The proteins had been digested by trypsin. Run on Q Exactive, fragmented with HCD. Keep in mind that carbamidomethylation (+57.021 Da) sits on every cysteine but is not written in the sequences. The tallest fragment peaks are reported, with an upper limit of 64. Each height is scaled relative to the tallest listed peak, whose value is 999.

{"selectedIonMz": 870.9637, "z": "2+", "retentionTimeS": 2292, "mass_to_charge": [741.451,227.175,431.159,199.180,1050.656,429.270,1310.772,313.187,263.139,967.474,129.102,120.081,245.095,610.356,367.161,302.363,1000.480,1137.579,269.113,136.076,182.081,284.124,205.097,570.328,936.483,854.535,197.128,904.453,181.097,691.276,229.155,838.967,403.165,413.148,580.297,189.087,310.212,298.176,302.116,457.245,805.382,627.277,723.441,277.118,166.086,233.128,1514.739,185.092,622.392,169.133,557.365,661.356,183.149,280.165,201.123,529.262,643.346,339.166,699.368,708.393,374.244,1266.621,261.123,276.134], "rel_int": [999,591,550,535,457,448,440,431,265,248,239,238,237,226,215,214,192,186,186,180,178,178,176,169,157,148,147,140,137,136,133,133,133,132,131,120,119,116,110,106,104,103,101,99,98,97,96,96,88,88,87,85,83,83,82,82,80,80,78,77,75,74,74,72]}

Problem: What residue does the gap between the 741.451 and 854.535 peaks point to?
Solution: Taking the difference yields 113.084, in agreement with leucine or isoleucine (L/I), residue mass 113.084.

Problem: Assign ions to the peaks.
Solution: immonium Y at 136.076, b2-CH4SO at 181.097, y2-H2O at 227.175, b2 at 245.095, internal IPS-H2O at 280.165, internal PGE at 284.124, internal IPS at 298.176, b3 at 302.116, internal PVI at 310.212, internal PSK at 313.187, b4-CH4SO at 367.161, a4 at 403.165, b4-H2O at 413.148, y4 at 429.270, b4 at 431.159, internal PYPV at 457.245, y5 at 557.365, internal PYPVI at 570.328, internal PSKPSL at 610.356, internal PVIPSK at 622.392, b6-CH4SO at 627.277, b6 at 691.276, y7-H2O at 723.441, y7 at 741.451, prec-CH4SO^2+ at 838.967, y8 at 854.535, b9-CH4SO at 936.483, b9 at 1000.480, y10 at 1050.656, y12 at 1310.772

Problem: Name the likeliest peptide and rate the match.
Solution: M[Oxidation]PGEPYPVIPSKPSLL
Match probability: 99%
Lower-ranked matches: none found

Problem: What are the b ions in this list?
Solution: b2, b3, b4, b6 and b9.